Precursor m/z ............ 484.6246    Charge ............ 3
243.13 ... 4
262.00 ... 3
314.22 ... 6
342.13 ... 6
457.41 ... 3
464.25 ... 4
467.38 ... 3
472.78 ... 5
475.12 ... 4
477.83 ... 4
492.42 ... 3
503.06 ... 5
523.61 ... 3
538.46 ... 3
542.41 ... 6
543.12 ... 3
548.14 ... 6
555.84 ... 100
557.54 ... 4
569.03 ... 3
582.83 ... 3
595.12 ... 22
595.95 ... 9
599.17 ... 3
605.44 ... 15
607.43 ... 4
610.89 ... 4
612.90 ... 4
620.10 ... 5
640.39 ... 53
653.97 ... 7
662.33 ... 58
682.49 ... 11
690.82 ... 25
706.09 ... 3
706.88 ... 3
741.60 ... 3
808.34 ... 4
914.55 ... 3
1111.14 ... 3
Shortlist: {"AGNVPVIDANILKK": "90%"}
Elemental formula: C65H114N18O19
Bonds covered: 5 of 13
Measured neutral mass: 1450.852 Da
Order not shown by the fragments: P5-V6, I7-K14
Annotation:
555.84 y10^2
662.33 y12^2
690.82 y13^2
605.44 y11^2
342.13 b4
243.13 b3
467.38 b10-18^2
914.55 y8
538.46 b6

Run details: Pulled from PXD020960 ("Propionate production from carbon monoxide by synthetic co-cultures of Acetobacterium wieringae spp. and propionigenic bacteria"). The study's record names Acetobacterium wieringae and Anaerotignum neopropionicum DSM 3847. Recorded for this sample: strain: Acetobacterium wieringae strain JM + Anaerotignum neopropionicum DSM 3847; material: cell pellet; treatment: carbon monoxide with 20 mM acetate; medium: basal medium with 1 mM formate, 0.1 g/L yeast extract, 20 mM acetate, CO/N2/CO2 (50:30:20) headspace; time: day 15; extract: SDS lysate, in-gel trypsin digest; fraction: gel slice 1. The proteins were cleaved with trypsin. The fragmentation method was CID, and the measurements were made on LTQ Orbitrap. Fragments were measured at unit resolution, so match them within 0.5 m/z.